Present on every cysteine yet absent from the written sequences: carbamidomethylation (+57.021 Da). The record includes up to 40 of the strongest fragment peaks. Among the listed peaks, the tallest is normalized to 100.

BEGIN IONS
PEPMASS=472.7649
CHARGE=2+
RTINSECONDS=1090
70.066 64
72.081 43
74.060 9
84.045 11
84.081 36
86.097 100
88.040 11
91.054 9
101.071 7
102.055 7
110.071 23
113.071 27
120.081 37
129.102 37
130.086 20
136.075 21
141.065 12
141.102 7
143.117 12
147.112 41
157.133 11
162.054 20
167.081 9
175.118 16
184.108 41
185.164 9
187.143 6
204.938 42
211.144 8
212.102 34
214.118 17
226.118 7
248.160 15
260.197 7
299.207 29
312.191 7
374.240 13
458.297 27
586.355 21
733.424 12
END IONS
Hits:
1. [Delta:H(2)C(2)]-NAFGAPLTK | 85%
2. other | 15%
Modified residues: an acetaldehyde adduct on the N-terminus
Share of listed intensity explained: 63%
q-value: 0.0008
Source protein: Short-chain specific acyl-CoA dehydrogenase, mitochondrial (Acads, Q07417)
Position in protein: 298-306
Taxon: Mus musculus
Precursor neutral mass: 943.515 Da
Annotated peaks:
* 70.066 = immonium P
* 74.060 = immonium T
* 84.081 = immonium K-NH3
* 86.097 = immonium L/I
* 113.071 = a1
* 120.081 = immonium F
* 129.102 = y1-H2O
* 130.086 = y1-NH3
* 141.065 = b1
* 147.112 = y1
* 184.108 = a2
* 211.144 = internal-PL
* 212.102 = b2
* 226.118 = internal-GAP
* 248.160 = y2
* 312.191 = internal-PLT
* 458.297 = y4
* 586.355 = y6
* 733.424 = y7

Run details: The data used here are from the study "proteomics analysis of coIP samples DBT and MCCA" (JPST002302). Organism of origin: Mus musculus. Sample conditions: genotype: wild type; treatment: IgG control pull-down. The proteins had been digested by trypsin. Mass spectrometer Q Exactive, fragmentation HCD.